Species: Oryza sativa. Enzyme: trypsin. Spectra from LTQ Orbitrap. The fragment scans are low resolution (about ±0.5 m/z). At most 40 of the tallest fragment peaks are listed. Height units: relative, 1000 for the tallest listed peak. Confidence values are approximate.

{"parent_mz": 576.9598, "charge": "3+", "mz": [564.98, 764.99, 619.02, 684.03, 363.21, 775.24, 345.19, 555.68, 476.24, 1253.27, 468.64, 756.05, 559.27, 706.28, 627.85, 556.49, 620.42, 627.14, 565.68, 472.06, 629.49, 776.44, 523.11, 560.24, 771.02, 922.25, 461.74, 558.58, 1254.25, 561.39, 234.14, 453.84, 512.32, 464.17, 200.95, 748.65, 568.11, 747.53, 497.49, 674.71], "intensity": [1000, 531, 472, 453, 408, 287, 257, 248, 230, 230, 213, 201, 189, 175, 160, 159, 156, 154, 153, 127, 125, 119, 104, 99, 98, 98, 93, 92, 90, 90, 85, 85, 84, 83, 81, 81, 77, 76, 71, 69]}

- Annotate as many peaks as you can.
  764.99  y(14)^2
619.02  b(6)
684.03  b(13)^2
363.21  y(3)
775.24  y(7)
555.68  y(10)^2
476.24  y(4)
1253.27  b(12)
468.64  b(9)-18^2
706.28  b(7)
627.14  b(12)^2
472.06  b(5)
629.49  y(11)^2
776.44  y(7) iso1
922.25  y(8)
461.74  y(8)^2
1254.25  b(12) iso1
234.14  y(2)
512.32  y(9)^2
200.95  b(2)
748.65  b(14)^2
674.71  b(13)-18^2

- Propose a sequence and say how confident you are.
  SLEAAFSTFGEILESK, confident

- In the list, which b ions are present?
  b2, b5, b6, b7, b12, b13 and b14.

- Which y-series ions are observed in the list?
  y2, y3, y4, y7, y8, y9, y10, y11 and y14.

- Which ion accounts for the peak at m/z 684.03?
  Peak at m/z 684.03, assigned b(13)^2: the first 13 residues (SLEAAFSTFGEIL), charge 2+.

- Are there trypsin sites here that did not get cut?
  None were missed.